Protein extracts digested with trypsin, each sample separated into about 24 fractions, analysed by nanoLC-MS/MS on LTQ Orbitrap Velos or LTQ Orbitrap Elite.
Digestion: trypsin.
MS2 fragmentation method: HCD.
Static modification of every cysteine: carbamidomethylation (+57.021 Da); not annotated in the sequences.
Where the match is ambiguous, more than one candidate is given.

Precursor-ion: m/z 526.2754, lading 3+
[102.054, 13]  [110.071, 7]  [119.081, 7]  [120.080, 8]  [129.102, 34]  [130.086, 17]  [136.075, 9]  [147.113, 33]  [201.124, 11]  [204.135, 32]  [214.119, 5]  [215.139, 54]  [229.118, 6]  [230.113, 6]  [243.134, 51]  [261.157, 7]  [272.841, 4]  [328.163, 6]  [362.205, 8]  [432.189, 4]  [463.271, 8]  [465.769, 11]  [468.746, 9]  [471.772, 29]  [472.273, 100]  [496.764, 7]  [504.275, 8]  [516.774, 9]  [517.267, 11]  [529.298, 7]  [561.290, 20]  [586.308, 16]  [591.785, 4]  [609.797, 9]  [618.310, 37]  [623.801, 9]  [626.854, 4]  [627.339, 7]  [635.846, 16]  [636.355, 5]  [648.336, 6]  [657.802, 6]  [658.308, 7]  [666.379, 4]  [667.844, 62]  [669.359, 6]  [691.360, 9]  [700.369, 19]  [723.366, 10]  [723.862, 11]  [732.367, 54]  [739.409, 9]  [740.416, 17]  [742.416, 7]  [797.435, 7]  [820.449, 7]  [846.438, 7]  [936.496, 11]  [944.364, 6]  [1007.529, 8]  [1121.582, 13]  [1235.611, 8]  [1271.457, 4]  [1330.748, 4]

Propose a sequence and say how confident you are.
{"IEVNNATARVM[Oxidation]TNK": 0.99}

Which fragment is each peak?
147.113  y1
261.157  y2
362.205  y3
936.496  y8
468.746  y8++
1007.529  y9
504.275  y9++
1121.582  y10
561.290  y10++
1235.611  y11
618.310  y11++
667.844  y12++
732.367  y13++
243.134  b2
129.102  y1-H2O
130.086  y1-NH3
472.273  y9-CH4SO++
586.308  y11-CH4SO++
609.797  y11-NH3++
635.846  y12-CH4SO++
700.369  y13-CH4SO++
723.366  y13-H2O++
723.862  y13-NH3++
215.139  a2
201.124  internal EV-CO
214.119  internal VN
229.118  internal EV
328.163  internal VNN
102.054  E immonium

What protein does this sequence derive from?
RNA binding protein fox-1 homolog 1 (RBFOX1, Q9NWB1), residues 186 to 199 (other genes whose proteins hold it: 2).